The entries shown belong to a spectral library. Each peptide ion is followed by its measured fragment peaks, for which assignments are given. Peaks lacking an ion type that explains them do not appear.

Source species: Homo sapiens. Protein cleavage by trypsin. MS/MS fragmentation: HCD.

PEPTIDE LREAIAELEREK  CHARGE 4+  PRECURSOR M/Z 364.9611
mz = 102.056; int = 36; ion = Imm-E
mz = 129.103; int = 39; ion = y1-H2O
mz = 130.087; int = 25; ion = y1-NH3
mz = 147.114; int = 30; ion = y1
mz = 173.093; int = 46; ion = int EA-CO
mz = 200.121; int = 7; ion = b3^2+
mz = 201.088; int = 32; ion = int EA
mz = 235.641; int = 6; ion = b4^2+
mz = 253.167; int = 28; ion = b2-NH3
mz = 258.145; int = 7; ion = y2-H2O
mz = 270.194; int = 19; ion = b2
mz = 337.696; int = 28; ion = y5^2+
mz = 371.240; int = 14; ion = a3
mz = 393.213; int = 33; ion = y6-H2O^2+
mz = 399.237; int = 34; ion = b3
mz = 402.218; int = 18; ion = y6^2+
mz = 432.258; int = 11; ion = y3
mz = 437.737; int = 68; ion = y7^2+
mz = 442.280; int = 43; ion = a4
mz = 452.264; int = 6; ion = b4-H2O
mz = 470.275; int = 100; ion = b4
mz = 543.286; int = 6; ion = y4-H2O
mz = 555.361; int = 6; ion = a5
mz = 561.302; int = 27; ion = y4
mz = 583.358; int = 12; ion = b5
mz = 647.352; int = 8; ion = b11-NH3^2+
mz = 656.378; int = 7; ion = y5-H2O
mz = 657.353; int = 5; ion = y5-NH3
mz = 674.386; int = 57; ion = y5
mz = 803.427; int = 13; ion = y6
mz = 874.464; int = 9; ion = y7
How sure: 99%

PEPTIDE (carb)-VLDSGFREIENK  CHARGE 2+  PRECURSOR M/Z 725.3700
mz = 102.055; int = 5; ion = Imm-E
mz = 112.087; int = 4; ion = Imm-R-NH3
mz = 115.087; int = 69; ion = a1
mz = 120.081; int = 38; ion = Imm-F
mz = 129.102; int = 100; ion = y1-H2O
mz = 130.086; int = 27; ion = y1-NH3
mz = 143.081; int = 72; ion = b1
mz = 147.113; int = 39; ion = y1
mz = 244.129; int = 15; ion = y2-NH3
mz = 256.164; int = 4; ion = b2
mz = 261.155; int = 37; ion = y2
mz = 372.187; int = 6; ion = y3-H2O
mz = 386.207; int = 12; ion = y6-NH3^2+
mz = 503.280; int = 5; ion = y4
mz = 540.277; int = 16; ion = y9^2+
mz = 992.501; int = 14; ion = y8
mz = 1062.515; int = 5; ion = y9-NH3
mz = 1079.533; int = 21; ion = y9
mz = 1177.538; int = 6; ion = y10-NH3
mz = 1189.567; int = 10; ion = b10
mz = 1194.552; int = 18; ion = y10
mz = 1290.622; int = 5; ion = y11-NH3
mz = 1307.633; int = 12; ion = y11
How sure: 99%

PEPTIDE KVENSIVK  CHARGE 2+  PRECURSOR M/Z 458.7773
mz = 101.108; int = 4; ion = a1
mz = 102.056; int = 4; ion = Imm-E
mz = 129.102; int = 100; ion = y1-H2O
mz = 130.086; int = 16; ion = y1-NH3
mz = 147.113; int = 27; ion = y1
mz = 211.145; int = 4; ion = b2-NH3
mz = 228.171; int = 4; ion = b2
mz = 246.181; int = 13; ion = y2
mz = 449.773; int = 4; ion = p-H2O^2+
mz = 450.264; int = 23; ion = p-NH3^2+
mz = 541.267; int = 3; ion = b5-NH3
mz = 558.289; int = 6; ion = b5
mz = 560.346; int = 5; ion = y5
mz = 654.351; int = 3; ion = b6-NH3
mz = 671.372; int = 11; ion = b6
mz = 689.384; int = 25; ion = y6
mz = 770.441; int = 4; ion = b7
mz = 788.451; int = 27; ion = y7
How sure: 99%

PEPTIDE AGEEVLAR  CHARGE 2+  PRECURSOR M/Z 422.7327
mz = 129.067; int = 29; ion = b2
mz = 158.093; int = 4; ion = y1-NH3
mz = 159.077; int = 11; ion = int GE-CO
mz = 175.120; int = 34; ion = y1
mz = 187.072; int = 26; ion = int GE
mz = 213.161; int = 2; ion = int VL
mz = 229.130; int = 8; ion = y2-NH3
mz = 229.659; int = 3; ion = y4^2+
mz = 230.116; int = 1; ion = a3
mz = 231.099; int = 3; ion = int EE-CO
mz = 241.083; int = 11; ion = int EE-H2O
mz = 246.158; int = 39; ion = y2
mz = 258.110; int = 15; ion = b3
mz = 259.093; int = 12; ion = int EE
mz = 316.115; int = 9; ion = int GEE
mz = 340.153; int = 3; ion = int EEV-H2O
mz = 342.215; int = 6; ion = y3-NH3
mz = 358.161; int = 2; ion = int EEV
mz = 359.243; int = 65; ion = y3
mz = 369.142; int = 3; ion = b4-H2O
mz = 387.153; int = 10; ion = b4
mz = 458.312; int = 84; ion = y4
mz = 569.345; int = 17; ion = y5-H2O
mz = 587.355; int = 100; ion = y5
mz = 698.387; int = 7; ion = y6-H2O
mz = 716.397; int = 36; ion = y6
mz = 755.409; int = 8; ion = y7-H2O
mz = 773.419; int = 50; ion = y7
How sure: 99%